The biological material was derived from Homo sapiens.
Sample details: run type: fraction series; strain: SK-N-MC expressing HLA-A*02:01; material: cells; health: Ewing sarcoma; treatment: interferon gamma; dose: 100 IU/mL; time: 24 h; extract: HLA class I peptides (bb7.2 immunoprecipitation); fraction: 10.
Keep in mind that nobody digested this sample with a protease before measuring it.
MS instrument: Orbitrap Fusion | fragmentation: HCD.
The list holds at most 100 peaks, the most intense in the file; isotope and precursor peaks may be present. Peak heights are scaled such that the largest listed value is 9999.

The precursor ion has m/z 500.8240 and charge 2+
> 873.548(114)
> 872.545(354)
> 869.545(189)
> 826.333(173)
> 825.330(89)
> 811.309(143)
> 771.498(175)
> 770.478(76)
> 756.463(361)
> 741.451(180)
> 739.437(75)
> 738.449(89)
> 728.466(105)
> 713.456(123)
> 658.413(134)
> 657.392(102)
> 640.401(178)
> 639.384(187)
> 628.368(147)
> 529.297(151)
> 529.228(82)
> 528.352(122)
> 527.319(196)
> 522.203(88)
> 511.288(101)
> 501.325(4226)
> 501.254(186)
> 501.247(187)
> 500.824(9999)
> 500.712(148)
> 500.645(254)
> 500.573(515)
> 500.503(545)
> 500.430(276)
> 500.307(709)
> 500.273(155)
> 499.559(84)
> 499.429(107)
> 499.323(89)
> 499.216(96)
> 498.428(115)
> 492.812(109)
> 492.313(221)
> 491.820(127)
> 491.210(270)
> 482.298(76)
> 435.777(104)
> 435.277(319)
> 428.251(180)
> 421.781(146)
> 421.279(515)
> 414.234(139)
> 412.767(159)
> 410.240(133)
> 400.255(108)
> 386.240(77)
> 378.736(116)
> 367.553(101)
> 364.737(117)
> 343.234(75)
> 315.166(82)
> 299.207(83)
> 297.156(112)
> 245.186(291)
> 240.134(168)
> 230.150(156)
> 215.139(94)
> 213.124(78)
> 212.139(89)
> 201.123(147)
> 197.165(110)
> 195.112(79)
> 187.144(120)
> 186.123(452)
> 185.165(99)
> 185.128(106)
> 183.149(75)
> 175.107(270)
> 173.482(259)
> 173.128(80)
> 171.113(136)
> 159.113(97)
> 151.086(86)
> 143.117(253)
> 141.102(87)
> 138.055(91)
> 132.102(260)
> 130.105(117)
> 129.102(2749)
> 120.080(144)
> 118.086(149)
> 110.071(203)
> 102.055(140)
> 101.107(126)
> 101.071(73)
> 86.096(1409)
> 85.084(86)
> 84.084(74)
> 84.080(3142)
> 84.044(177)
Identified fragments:
y1 132.102
y2 245.186
y6 658.413
y7 771.498
y8 872.545
b2 230.150
b3 343.234
b4 400.255
b5 528.352
b6 657.392
b7 756.463
b7^2+ 378.736
b8 869.545
b8^2+ 435.277
y6-18 640.401
b2-18 212.139
b2-17 213.124
b6-18 639.384
b7-18 738.449
b7-17 739.437
a1 101.107
a7 728.466
p-18^2+ 491.820
p-17^2+ 492.313
p^2+ 500.824
internal GKE-18 297.156
internal LGK 299.207
internal GKE 315.166
internal GKEV 414.234
internal LGKE 428.251
immonium E-18 84.044
immonium K-17 84.080
immonium L/I 86.096
immonium E 102.055
immonium K-17 iso1 85.084
b8^2+ iso1 435.777
p-17^2+ iso1 492.812
p^2+ iso1 501.325
y8 iso1 873.548
Interpretation: KTLGKEVLL
Reliability: 99%
Molecular formula: C46H85N11O13
Calculated mass: 999.6328 Da
Error: +0.6 ppm
Matched intensity: 65%
Bond coverage: 8 of 8
Source protein: Gamma-taxilin (TXLNG, Q9NUQ3)
Position in protein: 133-141